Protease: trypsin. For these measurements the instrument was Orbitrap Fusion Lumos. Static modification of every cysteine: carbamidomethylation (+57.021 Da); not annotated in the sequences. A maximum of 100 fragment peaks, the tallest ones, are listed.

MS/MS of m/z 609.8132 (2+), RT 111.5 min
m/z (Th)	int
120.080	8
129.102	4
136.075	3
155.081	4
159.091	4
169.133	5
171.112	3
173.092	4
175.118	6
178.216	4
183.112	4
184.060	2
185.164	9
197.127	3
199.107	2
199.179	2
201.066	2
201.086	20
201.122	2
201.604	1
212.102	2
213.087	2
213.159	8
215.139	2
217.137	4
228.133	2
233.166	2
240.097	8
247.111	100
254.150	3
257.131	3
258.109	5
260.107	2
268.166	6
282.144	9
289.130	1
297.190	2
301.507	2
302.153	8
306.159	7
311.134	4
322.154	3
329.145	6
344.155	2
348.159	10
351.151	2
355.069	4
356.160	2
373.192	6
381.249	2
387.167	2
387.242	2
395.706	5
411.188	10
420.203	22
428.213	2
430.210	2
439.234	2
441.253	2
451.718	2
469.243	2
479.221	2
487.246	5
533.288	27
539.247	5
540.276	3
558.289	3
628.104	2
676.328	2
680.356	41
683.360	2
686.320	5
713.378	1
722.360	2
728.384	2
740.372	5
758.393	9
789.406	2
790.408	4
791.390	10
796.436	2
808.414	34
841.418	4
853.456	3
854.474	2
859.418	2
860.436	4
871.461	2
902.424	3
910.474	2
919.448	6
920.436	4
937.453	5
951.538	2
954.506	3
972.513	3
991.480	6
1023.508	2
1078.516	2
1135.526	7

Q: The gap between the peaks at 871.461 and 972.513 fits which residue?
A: A residue mass of 101.048, that of threonine (T), matches the observed gap of 101.052.

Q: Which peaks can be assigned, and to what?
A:
247.11  y2
348.16  y3
676.33  y7
171.11  b2
302.15  b3
758.39  b9
871.46  b10
972.51  b11
683.36  b8-H2O
740.37  b9-H2O
853.46  b10-H2O
954.51  b11-H2O
373.19  GMIA internal

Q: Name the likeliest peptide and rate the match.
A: {"LGMIAGGTGITPM": 0.98}

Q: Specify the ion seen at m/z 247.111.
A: m/z 247.111 is identified as y2, representing the last 2 residues (PM), charge 1+.